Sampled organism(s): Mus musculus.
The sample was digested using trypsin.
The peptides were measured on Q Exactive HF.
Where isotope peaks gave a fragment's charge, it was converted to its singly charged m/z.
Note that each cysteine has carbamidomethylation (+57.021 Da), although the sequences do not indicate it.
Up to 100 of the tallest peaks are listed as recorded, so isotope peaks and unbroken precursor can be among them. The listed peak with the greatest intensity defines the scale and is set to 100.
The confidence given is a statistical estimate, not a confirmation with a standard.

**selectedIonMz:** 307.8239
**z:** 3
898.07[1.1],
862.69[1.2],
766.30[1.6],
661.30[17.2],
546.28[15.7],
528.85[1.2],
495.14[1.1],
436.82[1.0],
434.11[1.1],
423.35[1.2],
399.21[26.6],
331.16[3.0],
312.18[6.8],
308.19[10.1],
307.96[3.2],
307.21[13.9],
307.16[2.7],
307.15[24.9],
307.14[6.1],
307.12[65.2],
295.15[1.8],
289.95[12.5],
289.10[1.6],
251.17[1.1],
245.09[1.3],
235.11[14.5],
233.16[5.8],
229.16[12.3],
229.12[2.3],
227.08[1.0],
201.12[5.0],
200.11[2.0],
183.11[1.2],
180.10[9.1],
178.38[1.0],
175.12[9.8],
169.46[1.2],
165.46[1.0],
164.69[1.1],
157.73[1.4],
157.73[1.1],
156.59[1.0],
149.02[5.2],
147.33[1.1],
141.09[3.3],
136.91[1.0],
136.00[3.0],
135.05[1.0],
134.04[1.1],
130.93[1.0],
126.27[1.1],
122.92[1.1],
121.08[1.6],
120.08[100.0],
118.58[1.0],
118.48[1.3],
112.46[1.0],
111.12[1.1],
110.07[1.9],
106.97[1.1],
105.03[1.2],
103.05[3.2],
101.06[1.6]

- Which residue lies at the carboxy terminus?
  Arginine, i.e. R.

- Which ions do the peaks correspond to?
  110.07 H immonium
120.08 F immonium
121.08 F immonium isotope
156.59 y2++
175.12 y1
200.11 y3++
201.12 internal LD-CO
229.12 internal LD
233.16 a2
235.11 internal FS
295.15 y2-NH3
312.18 y2
331.16 y5++
399.21 y3
546.28 y4
661.30 y5

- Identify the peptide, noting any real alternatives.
  * FLDFSHR - 99%

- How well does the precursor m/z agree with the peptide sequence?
  The expected m/z is 307.8241, making the error -0.6 ppm.

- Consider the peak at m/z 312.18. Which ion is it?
  The identity of the m/z 312.18 peak is y2: the last 2 residues (HR), charge 1+.

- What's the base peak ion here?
  Assignment for m/z 120.08: F immonium, i.e. the immonium ion of phenylalanine.

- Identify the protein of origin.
  SAFB-like transcription modulator (Sltm, Q8CH25), residues 766 to 772.